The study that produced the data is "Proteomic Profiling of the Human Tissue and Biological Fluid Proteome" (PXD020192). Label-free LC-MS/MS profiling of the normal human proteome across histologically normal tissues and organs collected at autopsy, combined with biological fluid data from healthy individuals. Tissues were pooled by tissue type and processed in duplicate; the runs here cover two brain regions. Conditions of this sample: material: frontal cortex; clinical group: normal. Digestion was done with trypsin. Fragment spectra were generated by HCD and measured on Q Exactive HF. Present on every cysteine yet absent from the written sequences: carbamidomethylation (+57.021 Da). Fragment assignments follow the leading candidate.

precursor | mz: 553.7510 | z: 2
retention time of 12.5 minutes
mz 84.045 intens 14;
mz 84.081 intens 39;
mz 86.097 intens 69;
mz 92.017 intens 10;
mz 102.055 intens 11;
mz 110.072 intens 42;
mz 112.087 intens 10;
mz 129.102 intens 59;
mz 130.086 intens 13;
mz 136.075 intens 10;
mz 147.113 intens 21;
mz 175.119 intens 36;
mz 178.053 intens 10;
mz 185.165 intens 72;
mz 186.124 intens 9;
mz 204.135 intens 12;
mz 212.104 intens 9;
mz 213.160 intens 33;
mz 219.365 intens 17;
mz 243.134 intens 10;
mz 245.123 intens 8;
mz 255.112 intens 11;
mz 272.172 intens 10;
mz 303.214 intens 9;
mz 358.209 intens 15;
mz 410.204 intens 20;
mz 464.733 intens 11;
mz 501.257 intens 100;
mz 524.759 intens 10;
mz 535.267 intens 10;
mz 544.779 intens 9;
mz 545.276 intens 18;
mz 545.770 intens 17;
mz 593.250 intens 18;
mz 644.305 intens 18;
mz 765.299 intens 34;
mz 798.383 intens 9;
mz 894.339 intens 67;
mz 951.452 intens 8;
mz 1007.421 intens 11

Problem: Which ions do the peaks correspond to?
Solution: 175.12 y1, 593.25 y5, 765.30 y7, 894.34 y8, 1007.42 y9, 213.16 b2, 185.17 a2, 84.05 immonium E-H2O, 86.10 immonium L/I, 102.06 immonium E, 112.09 immonium R-NH3

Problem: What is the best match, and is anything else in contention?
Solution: VLEGDSSEDR
Match probability: 99%
Lower-ranked matches: none

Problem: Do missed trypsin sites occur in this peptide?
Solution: Missed sites: 0.